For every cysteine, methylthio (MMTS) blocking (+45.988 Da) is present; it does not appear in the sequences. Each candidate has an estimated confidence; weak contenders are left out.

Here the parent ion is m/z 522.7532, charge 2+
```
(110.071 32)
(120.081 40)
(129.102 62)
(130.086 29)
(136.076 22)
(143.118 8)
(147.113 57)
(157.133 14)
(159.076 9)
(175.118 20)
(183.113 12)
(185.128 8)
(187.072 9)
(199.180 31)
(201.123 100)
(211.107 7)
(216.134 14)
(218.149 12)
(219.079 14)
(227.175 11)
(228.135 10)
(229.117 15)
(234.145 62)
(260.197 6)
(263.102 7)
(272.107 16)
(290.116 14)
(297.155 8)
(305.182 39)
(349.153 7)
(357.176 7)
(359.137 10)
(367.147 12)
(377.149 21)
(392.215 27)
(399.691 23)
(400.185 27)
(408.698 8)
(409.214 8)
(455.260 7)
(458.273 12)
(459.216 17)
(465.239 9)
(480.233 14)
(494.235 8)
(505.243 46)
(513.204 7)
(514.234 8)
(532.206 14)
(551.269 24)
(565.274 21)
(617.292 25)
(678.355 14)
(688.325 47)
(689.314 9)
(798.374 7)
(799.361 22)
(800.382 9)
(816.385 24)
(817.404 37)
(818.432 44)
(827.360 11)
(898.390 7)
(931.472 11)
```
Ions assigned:
a2	201.123
y1-18	129.102
y1	147.113
y6	688.325
imm. H	110.071
y1-17	130.086
y7-17^2	400.185
y5	551.269
y7	816.385
y7-17	799.361
b5	565.274
b2	229.117
b6	678.355
y4	480.233
y2	218.149
y3	367.147
b7	827.360
y8^2	465.239
parent-17^2	514.234
y7^2	408.698
b4	494.235
b3	357.176
b8	898.390
b2-18	211.107
Putative IDs:
* DIQHAICAK - 99%
Modified residues: only the fixed ones; Molecular formula: C43H73N13O13S2; Mass error: +2.5 ppm; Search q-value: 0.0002; Organism: Rattus norvegicus; Precursor neutral mass: 1043.492 Da

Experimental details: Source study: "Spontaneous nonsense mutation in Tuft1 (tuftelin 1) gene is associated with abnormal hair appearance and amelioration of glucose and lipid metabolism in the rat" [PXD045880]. Source organism: Rattus norvegicus. Experimental condition: strain: BXH6 recombinant inbred; material: liver; genotype: wild type. The proteins were cleaved with trypsin. Acquired on Orbitrap Exploris 480 with HCD.